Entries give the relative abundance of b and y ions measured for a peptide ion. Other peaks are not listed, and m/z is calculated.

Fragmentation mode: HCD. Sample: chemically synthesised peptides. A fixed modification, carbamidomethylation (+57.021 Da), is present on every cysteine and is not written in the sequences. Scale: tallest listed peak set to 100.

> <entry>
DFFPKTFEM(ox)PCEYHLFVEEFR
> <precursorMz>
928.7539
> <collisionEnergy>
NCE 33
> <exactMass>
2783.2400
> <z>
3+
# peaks
(175.119,19) (y1);
(263.103,93) (b2);
(322.187,53) (y2);
(410.171,8) (b3);
(451.230,17) (y3);
(538.780,17) (y8++);
(580.260,25) (b9++);
(580.273,25) (y4);
(620.311,6) (y9++);
(628.786,5) (b10++);
(679.341,31) (y5);
(736.366,5) (b6);
(813.375,34) (y12++);
(826.409,100) (y6);
(886.892,7) (y13++);
(939.493,74) (y7);
(1024.948,10) (y15++);
(1075.472,12) (y16++);
(1076.552,52) (y8);
(1159.513,8) (b9);
(1188.045,10) (y18++);
(1239.616,21) (y9);
(1368.658,7) (y10);
(1625.742,20) (y12)
END

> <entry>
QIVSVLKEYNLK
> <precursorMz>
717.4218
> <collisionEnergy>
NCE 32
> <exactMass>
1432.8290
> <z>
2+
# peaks
(147.113,31) (y1);
(242.150,83) (b2);
(260.197,22) (y2);
(341.218,24) (b3);
(374.240,18) (y3);
(397.724,1) (y6++);
(428.250,9) (b4);
(454.266,6) (y7++);
(503.800,5) (y8++);
(527.319,4) (b5);
(537.303,35) (y4);
(547.316,31) (y9++);
(596.850,44) (y10++);
(640.403,3) (b6);
(644.369,4) (b11++);
(653.392,11) (y11++);
(666.346,44) (y5);
(794.441,58) (y6);
(897.540,5) (b8);
(907.525,85) (y7);
(1006.593,30) (y8);
(1060.604,2) (b9);
(1093.625,95) (y9);
(1174.647,8) (b10);
(1192.694,100) (y10);
(1287.731,4) (b11);
(1305.778,4) (y11)
END

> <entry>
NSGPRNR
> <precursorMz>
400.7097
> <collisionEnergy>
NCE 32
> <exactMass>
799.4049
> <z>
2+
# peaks
(175.119,100) (y1);
(202.082,34) (b2);
(259.104,5) (b3);
(271.662,10) (y4++);
(289.162,19) (y2);
(300.172,26) (y5++);
(343.688,35) (y6++);
(512.258,9) (b5);
(626.300,16) (b6);
(686.369,5) (y6)
END

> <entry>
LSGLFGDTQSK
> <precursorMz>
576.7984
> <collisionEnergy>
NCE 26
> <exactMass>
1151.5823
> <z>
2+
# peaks
(147.113,3) (y1);
(201.123,24) (b2);
(234.145,5) (y2);
(258.145,21) (b3);
(362.203,2) (y3);
(371.229,17) (b4);
(391.688,6) (y7++);
(448.230,2) (y8++);
(463.251,7) (y4);
(476.740,3) (y9++);
(518.297,6) (b5);
(520.256,7) (y10++);
(578.278,7) (y5);
(635.299,60) (y6);
(690.346,11) (b7);
(782.368,100) (y7);
(895.452,8) (y8);
(919.452,5) (b9);
(952.473,47) (y9);
(1006.484,2) (b10);
(1039.505,28) (y10)
END

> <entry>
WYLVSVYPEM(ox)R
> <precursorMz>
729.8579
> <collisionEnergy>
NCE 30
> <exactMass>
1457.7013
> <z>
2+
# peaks
(175.119,3) (y1);
(322.154,93) (y2);
(350.150,100) (b2);
(356.160,1) (y5++);
(451.197,1) (y3);
(463.234,55) (b3);
(548.250,35) (y4);
(562.302,6) (b4);
(649.334,3) (b5);
(711.313,50) (y5);
(748.403,1) (b6);
(810.381,22) (y6);
(897.413,96) (y7);
(996.482,56) (y8);
(1109.566,49) (y9);
(1272.629,7) (y10)
END

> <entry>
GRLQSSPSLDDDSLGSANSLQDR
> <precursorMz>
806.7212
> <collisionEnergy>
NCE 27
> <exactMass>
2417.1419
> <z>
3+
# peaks
(175.119,4) (y1);
(290.146,8) (y2);
(418.204,12) (y3);
(455.272,6) (b4);
(521.270,5) (b10++);
(530.773,5) (y10++);
(531.289,10) (y4);
(542.305,6) (b5);
(618.321,13) (y5);
(629.337,24) (b6);
(636.297,7) (b12++);
(679.813,15) (b13++);
(732.363,29) (y6);
(764.866,7) (b15++);
(803.401,19) (y7);
(813.421,9) (b8);
(890.433,25) (y8);
(895.414,5) (y17++);
(926.505,12) (b9);
(947.454,100) (y9);
(1041.532,6) (b10);
(1060.538,11) (y10);
(1147.570,4) (y11);
(1271.586,7) (b12);
(1358.618,14) (b13);
(1471.702,5) (b14)
END

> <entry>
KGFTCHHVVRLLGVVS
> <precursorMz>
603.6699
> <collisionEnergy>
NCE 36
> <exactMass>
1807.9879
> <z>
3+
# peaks
(106.050,88) (y1);
(186.124,7) (b2);
(205.118,70) (y2);
(333.192,7) (b3);
(434.698,14) (b7++);
(484.232,10) (b8++);
(533.766,9) (b9++);
(539.840,4) (y10++);
(594.270,4) (b5);
(611.817,19) (b10++);
(668.359,10) (b11++);
(724.901,21) (b12++);
(731.329,34) (b6);
(738.909,20) (y13++);
(743.477,7) (y7);
(753.412,100) (b13++);
(802.946,64) (b14++);
(840.954,8) (y15++);
(842.546,17) (y8);
(852.480,5) (b15++);
(941.614,21) (y9);
(967.457,5) (b8);
(1078.673,9) (y10)
END

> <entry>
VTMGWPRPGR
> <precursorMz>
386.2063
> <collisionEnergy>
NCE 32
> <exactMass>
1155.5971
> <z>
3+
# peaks
(165.100,1) (y3++);
(175.119,24) (y1);
(201.123,11) (b2);
(232.140,1) (y2);
(291.677,18) (y5++);
(329.193,16) (y3);
(384.717,10) (y6++);
(413.228,41) (y7++);
(478.748,96) (y8++);
(485.294,1) (y4);
(529.272,100) (y9++);
(582.347,16) (y5);
(768.426,2) (y6);
(825.448,5) (y7)
END

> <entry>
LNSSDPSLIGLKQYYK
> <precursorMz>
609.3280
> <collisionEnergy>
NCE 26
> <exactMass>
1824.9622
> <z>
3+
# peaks
(147.113,9) (y1);
(228.134,29) (b2);
(310.176,2) (y2);
(315.166,5) (b3);
(506.795,2) (y8++);
(601.298,2) (y4);
(655.379,81) (y11++);
(712.893,25) (y12++);
(729.393,3) (y5);
(756.409,25) (y13++);
(799.925,100) (y14++);
(856.946,47) (y15++);
(899.499,17) (y7);
(1012.583,10) (y8);
(1125.667,2) (y9);
(1309.751,2) (y11)
END